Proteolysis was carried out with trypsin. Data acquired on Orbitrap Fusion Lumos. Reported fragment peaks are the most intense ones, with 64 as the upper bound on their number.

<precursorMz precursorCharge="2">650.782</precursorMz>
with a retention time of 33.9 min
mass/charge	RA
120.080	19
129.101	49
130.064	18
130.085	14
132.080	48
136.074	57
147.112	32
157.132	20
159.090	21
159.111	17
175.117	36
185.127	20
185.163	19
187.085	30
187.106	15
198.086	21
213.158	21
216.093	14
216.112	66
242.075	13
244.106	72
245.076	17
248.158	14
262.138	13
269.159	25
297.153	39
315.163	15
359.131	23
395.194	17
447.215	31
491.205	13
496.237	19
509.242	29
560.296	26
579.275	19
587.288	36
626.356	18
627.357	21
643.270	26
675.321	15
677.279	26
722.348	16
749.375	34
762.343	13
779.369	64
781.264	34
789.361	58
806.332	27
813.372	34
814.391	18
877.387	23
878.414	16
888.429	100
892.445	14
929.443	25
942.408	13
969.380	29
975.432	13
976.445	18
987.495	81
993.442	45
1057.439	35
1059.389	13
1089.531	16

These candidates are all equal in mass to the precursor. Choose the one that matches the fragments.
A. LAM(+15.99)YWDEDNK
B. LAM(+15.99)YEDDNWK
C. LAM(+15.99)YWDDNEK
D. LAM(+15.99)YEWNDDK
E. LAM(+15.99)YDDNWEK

D (LAM(+15.99)YEWNDDK). Ion types: b and y; matched: 4 for A, 5 for B, 4 for C, 7 for D and 4 for E.

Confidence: 85%
Alternative assignments: IAM(+15.99)YEWNDDK: 15%
Labelled peaks (best match):
mz,ion
136.074,imm(Y)
129.101,y1-H2O
147.112,y1
969.380,y7
806.332,y6
677.279,y5
159.090,imm(W)
185.127,b2
157.132,a2
130.085,y1-NH3
262.138,y2
491.205,y4
Likely interfering peptide: GASVVVNDLGGDAK (2+), giving b4 315.163, y5 447.215, y6 560.296, y7 675.321, y8 789.361, y9 888.429, y10 987.495